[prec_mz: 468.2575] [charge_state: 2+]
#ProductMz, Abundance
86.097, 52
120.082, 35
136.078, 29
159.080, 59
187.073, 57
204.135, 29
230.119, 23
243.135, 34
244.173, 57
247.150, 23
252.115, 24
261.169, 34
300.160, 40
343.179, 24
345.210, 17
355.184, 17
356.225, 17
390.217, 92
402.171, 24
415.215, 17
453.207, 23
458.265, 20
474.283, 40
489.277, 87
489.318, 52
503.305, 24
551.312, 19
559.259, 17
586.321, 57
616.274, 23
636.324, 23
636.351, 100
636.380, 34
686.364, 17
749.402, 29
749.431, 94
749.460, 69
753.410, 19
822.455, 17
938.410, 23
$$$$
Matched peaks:
| m/z | ion |
|---|---|
| 204.135 | y2 +GK |
| 390.217 | y3 +W |
| 489.277 | y4 +V |
| 636.351 | y5 +F |
| 749.431 | y6 +L |
| 187.073 | b2 +GE |
| 300.160 | b3 +L |
| 343.179 | internal-VWG |
| 86.097 | imm. L/I |
| 120.082 | imm. F |
Ranked matches: {"GELFVWGK": "99%"}
Mods: none
Molecular formula: C46H66N10O11
Calculated monoisotopic mass: 934.4913 Da
Error: +9.8 ppm
Explained intensity: 41%
Bond coverage: 5 of 7
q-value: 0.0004
From protein: RCC1-like G exchanging factor-like protein (RCC1L, Q96I51)
Residues: 413-420
Species: Homo sapiens
Precursor neutral mass: 934.500 Da
Residues the ladder does not order: G1-E2, G7-K8

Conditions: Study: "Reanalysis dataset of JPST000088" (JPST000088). The sample was obtained from Homo sapiens. The peptides come from proteins digested with trypsin. The peptides were measured on TripleTOF 5600.